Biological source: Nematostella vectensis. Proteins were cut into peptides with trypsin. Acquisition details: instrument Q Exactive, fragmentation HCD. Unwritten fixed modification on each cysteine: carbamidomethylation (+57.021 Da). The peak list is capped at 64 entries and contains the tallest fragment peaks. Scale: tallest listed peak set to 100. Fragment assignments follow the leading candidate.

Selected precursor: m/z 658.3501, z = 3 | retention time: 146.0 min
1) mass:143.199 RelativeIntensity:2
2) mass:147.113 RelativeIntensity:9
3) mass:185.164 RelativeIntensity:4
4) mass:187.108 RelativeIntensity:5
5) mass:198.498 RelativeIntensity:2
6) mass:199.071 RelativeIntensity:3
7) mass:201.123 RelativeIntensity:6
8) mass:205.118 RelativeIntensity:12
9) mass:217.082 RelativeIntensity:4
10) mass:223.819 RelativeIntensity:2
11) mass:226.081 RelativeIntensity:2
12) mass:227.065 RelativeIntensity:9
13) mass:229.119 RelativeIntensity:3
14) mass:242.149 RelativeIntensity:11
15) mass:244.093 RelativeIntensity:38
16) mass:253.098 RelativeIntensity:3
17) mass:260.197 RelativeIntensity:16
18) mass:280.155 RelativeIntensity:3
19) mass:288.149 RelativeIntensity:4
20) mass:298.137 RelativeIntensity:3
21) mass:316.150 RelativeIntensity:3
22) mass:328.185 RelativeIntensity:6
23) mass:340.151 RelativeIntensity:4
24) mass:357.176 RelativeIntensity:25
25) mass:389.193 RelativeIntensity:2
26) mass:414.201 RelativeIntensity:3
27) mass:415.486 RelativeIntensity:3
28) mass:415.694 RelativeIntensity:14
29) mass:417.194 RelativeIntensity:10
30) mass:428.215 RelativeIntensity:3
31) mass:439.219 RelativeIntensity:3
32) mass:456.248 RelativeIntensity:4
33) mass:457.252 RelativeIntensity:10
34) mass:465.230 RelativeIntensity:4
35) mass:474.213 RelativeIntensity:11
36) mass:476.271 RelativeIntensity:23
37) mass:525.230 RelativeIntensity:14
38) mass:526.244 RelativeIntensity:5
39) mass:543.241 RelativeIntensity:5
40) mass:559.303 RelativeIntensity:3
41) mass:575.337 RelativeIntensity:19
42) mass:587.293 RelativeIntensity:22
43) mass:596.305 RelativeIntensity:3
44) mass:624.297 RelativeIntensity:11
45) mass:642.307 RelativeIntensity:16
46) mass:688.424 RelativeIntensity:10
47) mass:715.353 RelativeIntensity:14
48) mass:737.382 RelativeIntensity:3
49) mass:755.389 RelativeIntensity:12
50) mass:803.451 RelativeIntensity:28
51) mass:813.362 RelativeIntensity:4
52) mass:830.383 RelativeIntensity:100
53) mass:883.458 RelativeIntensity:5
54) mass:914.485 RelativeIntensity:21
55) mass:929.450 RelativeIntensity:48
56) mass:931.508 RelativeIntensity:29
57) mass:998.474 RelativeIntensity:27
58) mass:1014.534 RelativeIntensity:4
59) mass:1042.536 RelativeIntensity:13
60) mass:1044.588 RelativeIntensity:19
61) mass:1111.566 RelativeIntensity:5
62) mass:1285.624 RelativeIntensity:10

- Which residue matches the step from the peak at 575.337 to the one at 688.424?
  Here the gap is 113.087, a match for leucine or isoleucine (L/I) with its residue mass of 113.084.

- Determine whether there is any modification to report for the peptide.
  Nope.

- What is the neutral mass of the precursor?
  1972.028 Da, found by subtracting 1.00728 from the m/z and multiplying the difference by 3.

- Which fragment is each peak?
    147.113 y1
  187.108 int(VS)
  199.071 int(SE-H2O)
  201.123 int(DI-CO)
  217.082 int(SE)
  229.119 int(DI)
  242.149 int(LQ)
  244.093 int(QD)
  260.197 y2
  288.149 b2
  298.137 int(VSE-H2O)
  316.150 int(VSE)
  328.185 int(DVI)
  357.176 int(LQD)
  389.193 a3
  414.201 int(GLQD)
  415.694 b7^2
  417.194 b3
  428.215 int(EGLQ)
  456.248 int(LQDV)
  457.252 y8-H2O^2
  465.230 b8^2
  474.213 b4
  476.271 y4
  559.303 a5
  575.337 y5
  587.293 b5
  688.424 y6
  715.353 b6
  803.451 y7
  813.362 b7-NH3
  830.383 b7
  914.485 y8-NH3
  929.450 b8
  931.508 y8
  1014.534 a9
  1042.536 b9
  1044.588 y9
  1285.624 b11

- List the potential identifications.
  RMEGLQDVIQDIVSEIK
P(correct): 99%
Lower-ranked matches: none close

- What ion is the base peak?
  The peak at m/z 830.383 is the ion b7, which here means the first 7 residues (RMEGLQD), charge 1+.

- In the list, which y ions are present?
  y1, y2, y4, y5, y6, y7, y8 and y9.

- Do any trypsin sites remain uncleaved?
  1 left uncut: after R1.

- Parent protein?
  Vitellogenin (NEMVEDRAFT_v1g205229, A7S177), residues 767 to 783.